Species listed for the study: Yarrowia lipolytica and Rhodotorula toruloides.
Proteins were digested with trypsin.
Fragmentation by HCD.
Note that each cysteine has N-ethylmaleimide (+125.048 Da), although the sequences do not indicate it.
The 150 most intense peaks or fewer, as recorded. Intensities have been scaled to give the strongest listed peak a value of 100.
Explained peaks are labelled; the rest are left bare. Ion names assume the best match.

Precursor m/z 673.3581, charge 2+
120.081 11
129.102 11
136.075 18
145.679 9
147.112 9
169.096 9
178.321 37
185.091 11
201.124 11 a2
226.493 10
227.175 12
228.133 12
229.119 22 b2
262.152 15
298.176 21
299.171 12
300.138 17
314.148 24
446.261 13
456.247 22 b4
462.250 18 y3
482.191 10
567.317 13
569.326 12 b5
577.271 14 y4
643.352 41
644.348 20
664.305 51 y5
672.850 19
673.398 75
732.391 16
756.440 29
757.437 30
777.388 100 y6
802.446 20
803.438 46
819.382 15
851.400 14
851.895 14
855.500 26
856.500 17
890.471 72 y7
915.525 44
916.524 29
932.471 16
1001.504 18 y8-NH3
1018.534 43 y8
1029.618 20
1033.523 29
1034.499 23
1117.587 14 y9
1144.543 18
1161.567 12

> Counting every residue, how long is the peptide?
Residues: 11.

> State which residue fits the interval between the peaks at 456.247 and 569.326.
A residue mass of 113.084, that of leucine or isoleucine (L/I), matches the observed gap of 113.079.

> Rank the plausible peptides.
IDVQILSDWTR (confident, 99%)
Probable co-eluting peptide: RSTVAQLVQTLEENDALK, 3+, precursor 672.36. Ions: 147.11: y1, 446.26: y4, 643.35: b6, 756.44: b7, 855.50: b8